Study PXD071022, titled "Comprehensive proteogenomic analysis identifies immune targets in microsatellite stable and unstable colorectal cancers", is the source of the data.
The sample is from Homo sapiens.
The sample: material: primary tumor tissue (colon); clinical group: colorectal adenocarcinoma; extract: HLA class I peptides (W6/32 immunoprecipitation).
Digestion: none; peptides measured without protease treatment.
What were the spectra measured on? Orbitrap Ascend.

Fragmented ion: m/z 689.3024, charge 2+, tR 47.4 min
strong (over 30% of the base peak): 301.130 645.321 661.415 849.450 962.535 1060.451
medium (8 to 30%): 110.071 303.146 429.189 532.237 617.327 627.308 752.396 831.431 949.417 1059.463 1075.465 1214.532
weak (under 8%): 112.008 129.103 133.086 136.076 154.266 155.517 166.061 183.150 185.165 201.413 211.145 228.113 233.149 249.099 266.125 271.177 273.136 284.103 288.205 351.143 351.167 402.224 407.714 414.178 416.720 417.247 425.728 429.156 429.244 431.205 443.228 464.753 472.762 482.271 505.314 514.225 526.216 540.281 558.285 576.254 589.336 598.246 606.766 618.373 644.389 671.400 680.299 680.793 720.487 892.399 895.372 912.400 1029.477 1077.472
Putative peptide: YHQGGQFEQHF - 99%
Mods: none
Monoisotopic mass: 1376.5898 Da
Mass error: +0.3 ppm
Intensity explained: 29%
Cleavages seen: 7 of 10
From protein: Protein FAM98A (FAM98A, Q8NCA5)
Annotated peaks:
- 303.146: y2
- 431.205: y3
- 892.399: y7
- 949.417: y8
- 1077.472: y9
- 1214.532: y10
- 301.130: b2
- 429.189: b3
- 1075.465: b9
- 606.766: b10++
- 414.178: y3-NH3
- 1059.463: y9-H2O
- 1060.451: y9-NH3
- 598.246: b10-NH3++
- 273.136: a2
- 680.299: prec-H2O++
- 680.793: prec-NH3++
- 110.071: imm. H
- 136.076: imm. Y